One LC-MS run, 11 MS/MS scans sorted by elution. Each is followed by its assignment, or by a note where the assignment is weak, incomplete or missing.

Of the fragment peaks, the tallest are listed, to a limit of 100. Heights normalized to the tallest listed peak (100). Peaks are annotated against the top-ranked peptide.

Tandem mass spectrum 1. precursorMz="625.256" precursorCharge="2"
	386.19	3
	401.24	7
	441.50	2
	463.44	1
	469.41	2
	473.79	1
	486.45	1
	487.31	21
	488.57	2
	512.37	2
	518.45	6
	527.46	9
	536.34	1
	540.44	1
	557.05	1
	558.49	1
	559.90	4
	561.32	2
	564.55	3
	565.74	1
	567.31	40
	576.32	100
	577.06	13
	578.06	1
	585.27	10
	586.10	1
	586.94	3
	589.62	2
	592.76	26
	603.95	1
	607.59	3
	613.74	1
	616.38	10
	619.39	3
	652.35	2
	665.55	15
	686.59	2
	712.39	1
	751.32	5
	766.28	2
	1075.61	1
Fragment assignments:
576.32 → p-H3PO4^2
567.31 → y5-H3PO4 or b3-H2O
487.31 → b3-H3PO4
665.55 → y5
616.38 → p-H2O^2
585.27 → b3
401.24 → y3
751.32 → b5-H3PO4
386.19 → b2-H3PO4
586.10 → b3 M+1
Candidate: [+229.1629]-S[+79.9663]STPS[+79.9663]PER [45%] / [+229.1629]-SS[+79.9663]TPS[+79.9663]PER [30%] / [+229.1629]-SST[+79.9663]PS[+79.9663]PER [10%] / [+229.1629]-SS[+79.9663]T[+79.9663]PSPER [10%]
Protein match: Intermembrane lipid transfer protein VPS13C (Vps13c, Q8BX70)
Location: 837-844

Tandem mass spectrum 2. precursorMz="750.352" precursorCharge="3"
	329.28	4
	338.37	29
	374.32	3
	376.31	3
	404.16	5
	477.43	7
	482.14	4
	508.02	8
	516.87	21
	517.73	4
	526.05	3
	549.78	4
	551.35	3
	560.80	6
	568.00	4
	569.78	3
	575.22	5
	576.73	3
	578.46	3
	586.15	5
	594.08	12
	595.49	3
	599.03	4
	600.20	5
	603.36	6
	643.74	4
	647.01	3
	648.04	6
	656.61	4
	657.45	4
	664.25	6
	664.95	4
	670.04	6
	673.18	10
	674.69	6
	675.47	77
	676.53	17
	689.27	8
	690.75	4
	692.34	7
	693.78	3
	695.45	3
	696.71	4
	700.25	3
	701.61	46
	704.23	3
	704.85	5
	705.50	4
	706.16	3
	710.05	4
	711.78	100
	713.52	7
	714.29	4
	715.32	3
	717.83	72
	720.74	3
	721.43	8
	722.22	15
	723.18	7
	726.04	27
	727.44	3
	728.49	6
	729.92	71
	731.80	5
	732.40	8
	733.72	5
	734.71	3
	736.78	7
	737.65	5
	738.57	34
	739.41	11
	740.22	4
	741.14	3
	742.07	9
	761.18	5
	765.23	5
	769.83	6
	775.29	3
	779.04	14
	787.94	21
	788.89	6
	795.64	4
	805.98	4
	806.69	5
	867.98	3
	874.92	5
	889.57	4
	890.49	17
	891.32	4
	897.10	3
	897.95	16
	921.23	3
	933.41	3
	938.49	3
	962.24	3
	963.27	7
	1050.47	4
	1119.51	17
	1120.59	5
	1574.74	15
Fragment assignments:
675.47 → y4
717.83 → p-H3PO4^3
738.57 → b12-H3PO4^2
338.37 → y4^2
787.94 → b12^2
516.87 → b8-H2O^2 or y7^2
676.53 → y4 M+1
1119.51 → b9-H3PO4
722.22 → b11^2
1574.74 → b12
779.04 → b12-H2O^2
673.18 → b11-H3PO4^2
477.43 → y2
1120.59 → b9-H3PO4 M+1
1050.47 → b8
578.46 → y3
376.31 → y1
551.35 → y8-H3PO4^2
Candidate: [+229.1629]-SENSSTQSS[+79.9663]PEMPTTK[+229.1629] [99%]
Formula: C83[13C]8H152N21[15N]2O38PS
Protein match: Rap1 GTPase-activating protein 1 (Rap1gap, A2ALS5)
Location: 534-549

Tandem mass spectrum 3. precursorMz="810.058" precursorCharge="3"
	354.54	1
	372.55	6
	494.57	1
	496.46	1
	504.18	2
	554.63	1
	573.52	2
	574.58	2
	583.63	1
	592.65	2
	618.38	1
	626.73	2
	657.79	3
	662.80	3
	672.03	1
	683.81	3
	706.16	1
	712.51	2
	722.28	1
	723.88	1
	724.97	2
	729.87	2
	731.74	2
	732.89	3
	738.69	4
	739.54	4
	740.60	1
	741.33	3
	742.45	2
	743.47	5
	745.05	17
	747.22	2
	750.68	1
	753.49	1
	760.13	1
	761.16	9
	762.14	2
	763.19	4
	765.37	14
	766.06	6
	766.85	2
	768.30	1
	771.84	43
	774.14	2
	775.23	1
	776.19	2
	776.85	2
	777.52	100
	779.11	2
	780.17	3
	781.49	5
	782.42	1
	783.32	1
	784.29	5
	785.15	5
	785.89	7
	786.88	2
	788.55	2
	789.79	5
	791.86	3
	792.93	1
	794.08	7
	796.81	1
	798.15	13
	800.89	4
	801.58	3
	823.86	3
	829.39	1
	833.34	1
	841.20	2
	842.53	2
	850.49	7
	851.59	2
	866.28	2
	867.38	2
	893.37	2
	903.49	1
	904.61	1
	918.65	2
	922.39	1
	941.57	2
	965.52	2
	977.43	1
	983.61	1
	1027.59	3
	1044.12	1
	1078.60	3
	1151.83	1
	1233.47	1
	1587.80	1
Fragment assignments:
777.52 → p-H3PO4^3
850.49 → y6
372.55 → b3-H3PO4^2
789.79 → b10^2
743.47 → b3-H3PO4
784.29 → b11-H3PO4^2
1078.60 → y8
683.81 → b9-H3PO4^2
741.33 → b10-H3PO4^2
965.52 → y7
851.59 → y6 M+1
Candidate: [+229.1629]-K[+229.1629]SS[+79.9663]PS[+79.9663]TGSLDSGNESK[+229.1629] [60%] / [+229.1629]-K[+229.1629]SS[+79.9663]PST[+79.9663]GSLDSGNESK[+229.1629] [10%] / [+229.1629]-K[+229.1629]S[+79.9663]SPS[+79.9663]TGSLDSGNESK[+229.1629] [10%] / [+229.1629]-K[+229.1629]SS[+79.9663]PSTGS[+79.9663]LDSGNESK[+229.1629] [5%]
Protein match: Arf-GAP with coiled-coil, ANK repeat and PH domain-containing protein 2 (Acap2, Q6ZQK5)
Location: 377-392

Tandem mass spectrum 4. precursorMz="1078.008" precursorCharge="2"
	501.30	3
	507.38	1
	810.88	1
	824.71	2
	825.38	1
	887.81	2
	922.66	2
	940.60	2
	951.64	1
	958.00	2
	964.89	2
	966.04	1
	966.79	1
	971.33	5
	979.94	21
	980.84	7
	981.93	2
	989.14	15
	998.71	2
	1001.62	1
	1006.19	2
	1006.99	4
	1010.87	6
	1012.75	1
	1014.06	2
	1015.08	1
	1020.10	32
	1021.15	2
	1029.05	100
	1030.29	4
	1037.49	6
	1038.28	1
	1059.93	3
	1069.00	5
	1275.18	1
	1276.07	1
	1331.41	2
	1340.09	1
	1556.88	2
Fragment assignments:
1029.05 → p-H3PO4^2
1037.49 → y8
1069.00 → p-H2O^2
501.30 → b3-H3PO4
940.60 → y7
1556.88 → y12
Candidate: [+229.1629]-TST[+79.9663]PVRS[+79.9663]PGGSTMMK[+229.1629] [40%] / [+229.1629]-TS[+79.9663]TPVRS[+79.9663]PGGSTMMK[+229.1629] [15%] / [+229.1629]-T[+79.9663]STPVRS[+79.9663]PGGSTMMK[+229.1629] [15%] / [+229.1629]-TST[+79.9663]PVRSPGGS[+79.9663]TMMK[+229.1629] [5%]

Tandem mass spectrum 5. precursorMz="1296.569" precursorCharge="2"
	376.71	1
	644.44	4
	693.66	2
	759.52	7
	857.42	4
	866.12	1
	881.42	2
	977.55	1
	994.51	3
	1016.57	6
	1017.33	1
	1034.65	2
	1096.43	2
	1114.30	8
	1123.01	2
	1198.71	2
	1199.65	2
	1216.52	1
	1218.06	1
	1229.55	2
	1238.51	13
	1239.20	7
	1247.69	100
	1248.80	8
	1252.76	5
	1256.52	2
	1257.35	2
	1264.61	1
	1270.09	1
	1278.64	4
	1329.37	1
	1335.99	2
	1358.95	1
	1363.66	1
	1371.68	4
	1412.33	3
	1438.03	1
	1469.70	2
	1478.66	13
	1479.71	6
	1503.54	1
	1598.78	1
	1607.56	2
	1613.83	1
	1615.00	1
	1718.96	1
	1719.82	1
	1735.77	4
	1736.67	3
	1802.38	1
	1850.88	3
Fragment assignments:
1247.69 → p-H3PO4^2
1478.66 → y11
1114.30 → b7
1016.57 → b7-H3PO4
1479.71 → y11 M+1
1252.76 → y9
857.42 → b5
1371.68 → b10-H3PO4
1735.77 → y13
644.44 → b4-H3PO4
994.51 → y7
1736.67 → y13 M+1
1850.88 → y14
1096.43 → b7-H2O
881.42 → y6
1363.66 → y10-H2O
Candidate: [+229.1629]-ES[+79.9663]ESDQEPEEEIGMTSEK[+229.1629] [55%] / [+229.1629]-ESES[+79.9663]DQEPEEEIGMTSEK[+229.1629] [45%]
Protein match: Ankyrin-2 (Ank2, Q8C8R3)
Location: 1425-1442

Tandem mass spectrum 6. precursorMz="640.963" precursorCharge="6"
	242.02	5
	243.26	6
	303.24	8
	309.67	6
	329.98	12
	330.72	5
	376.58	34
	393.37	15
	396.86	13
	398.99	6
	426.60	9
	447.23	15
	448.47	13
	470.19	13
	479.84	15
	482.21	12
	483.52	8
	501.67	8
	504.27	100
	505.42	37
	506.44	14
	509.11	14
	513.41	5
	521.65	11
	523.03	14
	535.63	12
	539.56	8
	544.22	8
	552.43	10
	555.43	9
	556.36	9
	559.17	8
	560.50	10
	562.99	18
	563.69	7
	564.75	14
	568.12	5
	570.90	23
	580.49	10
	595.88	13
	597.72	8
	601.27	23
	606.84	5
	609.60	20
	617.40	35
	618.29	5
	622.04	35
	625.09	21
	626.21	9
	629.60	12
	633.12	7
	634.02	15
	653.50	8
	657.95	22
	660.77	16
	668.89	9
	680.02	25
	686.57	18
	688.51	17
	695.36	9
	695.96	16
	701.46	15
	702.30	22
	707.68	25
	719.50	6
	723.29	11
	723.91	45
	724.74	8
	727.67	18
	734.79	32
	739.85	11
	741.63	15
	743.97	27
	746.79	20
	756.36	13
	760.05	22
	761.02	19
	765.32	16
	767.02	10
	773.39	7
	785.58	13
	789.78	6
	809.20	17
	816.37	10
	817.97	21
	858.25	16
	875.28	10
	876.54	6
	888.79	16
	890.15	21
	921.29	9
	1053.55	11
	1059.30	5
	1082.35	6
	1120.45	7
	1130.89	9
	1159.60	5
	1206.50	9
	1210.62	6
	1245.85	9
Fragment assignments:
504.27 → y3
505.42 → y3 M+1
617.40 → y4
376.58 → y1
734.79 → y15-H3PO4^2
688.51 → y5
447.23 → y2
470.19 → b5-H2O
785.58 → y6
1053.55 → b23^2
875.28 → b9
559.17 → b6
243.26 → b2
618.29 → y4 M+1
1059.30 → b11
Candidate: [+42.0106]-AESSAATQSPSVSSSSSGAEPSALGGGGGS[+79.9663]PGAC[+57.0215]PALGAK[+229.1629] [15%] / [+42.0106]-AESSAATQSPSVSS[+79.9663]SSSGAEPSALGGGGGSPGAC[+57.0215]PALGAK[+229.1629] [10%] / [+42.0106]-AESSAATQSPSVSSS[+79.9663]SSGAEPSALGGGGGSPGAC[+57.0215]PALGAK[+229.1629] [10%] / [+42.0106]-AESSAATQSPSVSSSS[+79.9663]SGAEPSALGGGGGSPGAC[+57.0215]PALGAK[+229.1629] [10%]

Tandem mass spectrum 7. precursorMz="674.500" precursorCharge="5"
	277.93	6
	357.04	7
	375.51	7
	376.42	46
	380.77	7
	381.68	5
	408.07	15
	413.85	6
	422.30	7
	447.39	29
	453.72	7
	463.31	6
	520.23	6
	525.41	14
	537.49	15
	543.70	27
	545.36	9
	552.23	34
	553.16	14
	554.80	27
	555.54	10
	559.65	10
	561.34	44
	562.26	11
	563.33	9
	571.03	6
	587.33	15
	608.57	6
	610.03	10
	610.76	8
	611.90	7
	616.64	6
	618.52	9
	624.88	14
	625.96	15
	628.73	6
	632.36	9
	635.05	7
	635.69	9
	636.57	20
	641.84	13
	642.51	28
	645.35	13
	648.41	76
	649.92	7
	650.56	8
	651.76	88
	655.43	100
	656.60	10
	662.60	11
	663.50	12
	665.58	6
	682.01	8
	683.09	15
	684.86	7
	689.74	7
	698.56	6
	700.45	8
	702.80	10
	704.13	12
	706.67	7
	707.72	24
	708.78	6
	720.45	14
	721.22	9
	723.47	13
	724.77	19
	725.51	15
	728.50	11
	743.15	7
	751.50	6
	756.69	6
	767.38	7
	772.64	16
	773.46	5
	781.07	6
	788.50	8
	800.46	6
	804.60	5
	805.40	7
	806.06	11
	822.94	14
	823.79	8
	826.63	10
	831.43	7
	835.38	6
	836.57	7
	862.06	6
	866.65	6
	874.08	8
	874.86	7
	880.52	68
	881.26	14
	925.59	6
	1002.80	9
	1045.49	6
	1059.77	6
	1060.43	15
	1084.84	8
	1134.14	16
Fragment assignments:
880.52 → b14^2
376.42 → y1
561.34 → y3
552.23 → y8^2
447.39 → y2
625.96 → y9^2
562.26 → y3 M+1
1002.80 → b16^2
1084.84 → b18-H3PO4^2
767.38 → b13-H3PO4^2
831.43 → b14-H3PO4^2
Candidate: [+229.1629]-MGQAGS[+79.9663]TIS[+79.9663]NSHAQPFDFPDDSQNAK[+229.1629] [20%] / [+229.1629]-MGQAGS[+79.9663]TISNS[+79.9663]HAQPFDFPDDSQNAK[+229.1629] [20%] / [+229.1629]-MGQAGSTIS[+79.9663]NS[+79.9663]HAQPFDFPDDSQNAK[+229.1629] [15%] / [+229.1629]-MGQAGS[+79.9663]T[+79.9663]ISNSHAQPFDFPDDSQNAK[+229.1629] [10%]

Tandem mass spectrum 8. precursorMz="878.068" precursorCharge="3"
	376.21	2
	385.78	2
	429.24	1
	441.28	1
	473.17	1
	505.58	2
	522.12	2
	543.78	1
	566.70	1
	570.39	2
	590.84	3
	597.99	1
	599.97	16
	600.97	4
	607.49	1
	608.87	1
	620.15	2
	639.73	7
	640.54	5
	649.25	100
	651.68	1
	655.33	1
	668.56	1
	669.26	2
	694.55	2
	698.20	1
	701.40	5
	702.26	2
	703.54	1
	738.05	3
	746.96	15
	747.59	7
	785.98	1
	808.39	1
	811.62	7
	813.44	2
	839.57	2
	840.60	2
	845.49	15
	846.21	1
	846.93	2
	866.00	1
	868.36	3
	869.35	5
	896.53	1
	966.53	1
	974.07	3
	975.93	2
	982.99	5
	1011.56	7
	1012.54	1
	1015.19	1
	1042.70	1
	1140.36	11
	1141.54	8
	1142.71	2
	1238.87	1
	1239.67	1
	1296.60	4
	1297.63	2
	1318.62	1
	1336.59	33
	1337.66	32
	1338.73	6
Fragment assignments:
649.25 → y9^2
1336.59 → b10
1337.66 → b10 M+1
599.97 → y9-H3PO4^2
746.96 → y11^2
845.49 → p-H3PO4^3
1140.36 → b8
1141.54 → b8 M+1
1011.56 → b7
811.62 → y12^2
639.73 → y9-H2O^2
701.40 → y4
982.99 → y15^2
869.35 → y13^2
1296.60 → y9
738.05 → y11-H2O^2
974.07 → y15-H2O^2
385.78 → y5-H3PO4^2
376.21 → y1
702.26 → y4 M+1
1012.54 → b7 M+1
Candidate: [+229.1629]-ASLS[+79.9663]PMDEPVPDSES[+79.9663]PVEK[+229.1629] [80%] / [+229.1629]-AS[+79.9663]LSPMDEPVPDSES[+79.9663]PVEK[+229.1629] [20%]
Protein match: Microtubule-associated protein 1B (Map1b, P14873)
Location: 1370-1388

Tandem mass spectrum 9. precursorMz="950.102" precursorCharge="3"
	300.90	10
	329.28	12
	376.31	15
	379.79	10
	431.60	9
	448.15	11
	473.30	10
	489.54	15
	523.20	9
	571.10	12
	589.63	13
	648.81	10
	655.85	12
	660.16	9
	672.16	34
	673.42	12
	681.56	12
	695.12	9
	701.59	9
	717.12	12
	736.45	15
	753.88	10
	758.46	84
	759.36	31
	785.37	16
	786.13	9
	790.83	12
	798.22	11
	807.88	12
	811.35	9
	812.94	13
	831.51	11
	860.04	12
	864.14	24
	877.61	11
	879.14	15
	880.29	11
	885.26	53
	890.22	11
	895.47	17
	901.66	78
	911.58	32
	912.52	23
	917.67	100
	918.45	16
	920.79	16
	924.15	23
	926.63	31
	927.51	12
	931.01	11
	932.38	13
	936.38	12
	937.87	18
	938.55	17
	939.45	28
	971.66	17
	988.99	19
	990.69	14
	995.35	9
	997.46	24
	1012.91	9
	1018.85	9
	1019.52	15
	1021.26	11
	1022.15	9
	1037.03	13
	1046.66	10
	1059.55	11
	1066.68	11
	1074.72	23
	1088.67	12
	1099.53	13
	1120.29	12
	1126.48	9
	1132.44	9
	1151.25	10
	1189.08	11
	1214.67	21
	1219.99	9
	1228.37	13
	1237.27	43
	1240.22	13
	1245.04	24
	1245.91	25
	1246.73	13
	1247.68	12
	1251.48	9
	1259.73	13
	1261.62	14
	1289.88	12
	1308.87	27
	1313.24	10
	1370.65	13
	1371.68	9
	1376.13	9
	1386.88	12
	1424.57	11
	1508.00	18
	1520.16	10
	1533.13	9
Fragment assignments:
917.67 → p-H3PO4^3
758.46 → y5
1237.27 → b22^2
672.16 → y11^2
759.36 → y5 M+1
736.45 → y12^2
489.54 → y2
376.31 → y1
1066.68 → y18^2
Candidate: [+229.1629]-SDDGLSAAS[+79.9663]S[+79.9663]PEPGTSELPGDLK[+229.1629] [40%] / [+229.1629]-SDDGLS[+79.9663]AASS[+79.9663]PEPGTSELPGDLK[+229.1629] [30%] / [+229.1629]-SDDGLS[+79.9663]AAS[+79.9663]SPEPGTSELPGDLK[+229.1629] [10%]
Protein match: B-cell lymphoma/leukemia 11B (Bcl11b, Q99PV8)
Location: 487-509

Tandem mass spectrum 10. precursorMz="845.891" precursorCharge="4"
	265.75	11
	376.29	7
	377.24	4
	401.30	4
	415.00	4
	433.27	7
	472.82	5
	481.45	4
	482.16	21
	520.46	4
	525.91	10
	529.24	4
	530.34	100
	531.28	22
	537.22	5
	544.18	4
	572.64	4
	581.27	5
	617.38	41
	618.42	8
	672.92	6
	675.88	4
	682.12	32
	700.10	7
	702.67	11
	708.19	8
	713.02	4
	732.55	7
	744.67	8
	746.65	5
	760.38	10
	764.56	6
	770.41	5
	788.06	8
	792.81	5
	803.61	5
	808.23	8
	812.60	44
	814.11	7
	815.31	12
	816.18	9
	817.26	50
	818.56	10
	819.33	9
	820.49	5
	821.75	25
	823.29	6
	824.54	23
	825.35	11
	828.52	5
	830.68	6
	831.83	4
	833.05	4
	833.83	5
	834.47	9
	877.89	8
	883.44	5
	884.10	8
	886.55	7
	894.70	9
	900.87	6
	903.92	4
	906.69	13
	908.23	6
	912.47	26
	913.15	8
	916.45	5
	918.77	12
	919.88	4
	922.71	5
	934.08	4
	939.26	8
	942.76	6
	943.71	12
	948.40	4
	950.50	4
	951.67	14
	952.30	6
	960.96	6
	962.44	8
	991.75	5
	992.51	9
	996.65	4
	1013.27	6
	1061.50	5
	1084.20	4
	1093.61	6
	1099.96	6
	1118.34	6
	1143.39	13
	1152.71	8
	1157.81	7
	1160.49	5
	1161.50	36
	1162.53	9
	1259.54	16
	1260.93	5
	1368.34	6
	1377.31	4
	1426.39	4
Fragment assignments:
530.34 → y3
617.38 → y4
1161.50 → b9-H3PO4 or b20-H3PO4^2
682.12 → y11^2
821.75 → p-H3PO4^4
824.54 → y14^2
531.28 → y3 M+1
482.16 → y7^2
1259.54 → b9
265.75 → y3^2
818.56 → b13-H3PO4^2
618.42 → y4 M+1
962.44 → y7
376.29 → y1
960.96 → b16-H3PO4^2
764.56 → y5
1061.50 → y18^2
537.22 → b3
1377.31 → b24-H3PO4^2
948.40 → b6
Candidate: [+229.1629]-GYSYFTGSS[+79.9663]PPLS[+79.9663]PSTPSESPTFSPGK[+229.1629] [45%] / [+229.1629]-GYSYFTGS[+79.9663]SPPLS[+79.9663]PSTPSESPTFSPGK[+229.1629] [30%] / [+229.1629]-GYSYFT[+79.9663]GSSPPLS[+79.9663]PSTPSESPTFSPGK[+229.1629] [10%]
Protein match: Protein bassoon (Bsn, O88737)
Location: 1474-1500

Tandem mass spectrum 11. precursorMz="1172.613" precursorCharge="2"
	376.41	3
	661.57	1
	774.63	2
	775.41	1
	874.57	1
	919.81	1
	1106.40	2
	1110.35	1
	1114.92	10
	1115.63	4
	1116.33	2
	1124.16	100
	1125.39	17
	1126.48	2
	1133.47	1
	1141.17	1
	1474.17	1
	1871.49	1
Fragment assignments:
376.41 → y1
774.63 → y5
661.57 → y4
Candidate: [+229.1629]-SLS[+79.9663]TSGESLYHVLGLDK[+229.1629] [30%] / [+229.1629]-S[+79.9663]LSTSGESLYHVLGLDK[+229.1629] [30%] / [+229.1629]-SLSTSGES[+79.9663]LYHVLGLDK[+229.1629] [10%] / [+229.1629]-SLSTSGESLY[+79.9663]HVLGLDK[+229.1629] [5%]

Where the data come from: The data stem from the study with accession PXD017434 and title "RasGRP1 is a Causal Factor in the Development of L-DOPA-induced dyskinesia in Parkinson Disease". Species: Mus musculus. The digesting enzyme was trypsin. These are CID spectra acquired on Orbitrap Fusion. Fragment m/z values are accurate only to about 0.5.